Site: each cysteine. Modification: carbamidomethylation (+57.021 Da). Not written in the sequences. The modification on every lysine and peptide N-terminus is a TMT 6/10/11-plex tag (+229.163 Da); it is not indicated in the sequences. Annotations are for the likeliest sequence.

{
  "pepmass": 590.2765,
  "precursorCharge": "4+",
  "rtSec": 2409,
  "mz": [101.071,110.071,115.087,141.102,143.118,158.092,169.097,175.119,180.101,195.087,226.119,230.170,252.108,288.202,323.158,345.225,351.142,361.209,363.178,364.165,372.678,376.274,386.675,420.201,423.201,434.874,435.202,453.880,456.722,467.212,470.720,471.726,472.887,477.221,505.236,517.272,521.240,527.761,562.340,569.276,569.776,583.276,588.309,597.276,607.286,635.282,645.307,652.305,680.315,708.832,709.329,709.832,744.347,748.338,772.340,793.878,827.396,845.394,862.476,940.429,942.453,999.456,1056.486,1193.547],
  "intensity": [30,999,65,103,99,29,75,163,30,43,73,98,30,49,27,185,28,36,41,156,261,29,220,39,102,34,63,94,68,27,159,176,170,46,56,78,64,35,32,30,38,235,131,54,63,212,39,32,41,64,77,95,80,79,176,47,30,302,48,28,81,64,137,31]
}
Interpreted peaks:
y1 +R: 175.119
y3 +AV: 345.225
y5 +GD: 517.272
y6 +A: 588.309
y7 +C: 748.338
y8 +P: 845.394
y8(2+): 423.201
y9 +P: 942.453
y9(2+): 471.726
y10 +G: 999.456
y11 +G: 1056.486
y12 +H: 1193.547
y12(2+): 597.276
y14(2+) +PQ: 709.832
y16(2+) +PA: 793.878
b1 +M: 361.209
b2 +C: 521.240
b3 +N: 635.282
b4 +H: 772.340
b4(2+): 386.675
b5(2+) +P: 435.202
b6 +A: 940.429
b6(2+): 470.720
b8(2+) +PQ: 583.276
b9(3+) +H: 434.874
b10(2+) +G: 680.315
b10(3+): 453.880
b11(2+) +G: 708.832
b11(3+): 472.887
b12(3+) +P: 505.236
y1-NH3: 158.092
y13-H2O(2+): 652.305
a3: 607.286
a4: 744.347
int(PA-CO): 141.102
int(PA): 169.097
int(HG): 195.087
int(PQ): 226.119
int(NH): 252.108
int(PQH): 363.178
int(NHPA): 420.201
int(PQHGG): 477.221
immonium Q: 101.071
immonium H: 110.071
cleaved tag: 230.170
b11(2+) isotope: 709.329
Peptide call: MCNHPAPQHGGPPCAGDAVR
Assignment confidence: near certain, 99%
Formula: C94[13C]4H153N32[15N]O29S3
Calculated monoisotopic mass: 2357.0779 Da
Matched intensity: 83%
Cleavages seen: 16 of 19
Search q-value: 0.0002
Observed mass: 2357.077 Da

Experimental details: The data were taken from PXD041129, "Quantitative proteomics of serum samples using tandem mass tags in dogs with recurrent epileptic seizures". Sample source (organism): Canis lupus. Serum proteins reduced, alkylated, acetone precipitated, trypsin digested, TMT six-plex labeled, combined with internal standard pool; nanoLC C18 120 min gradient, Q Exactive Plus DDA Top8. The sample: material: serum. The protease used was trypsin.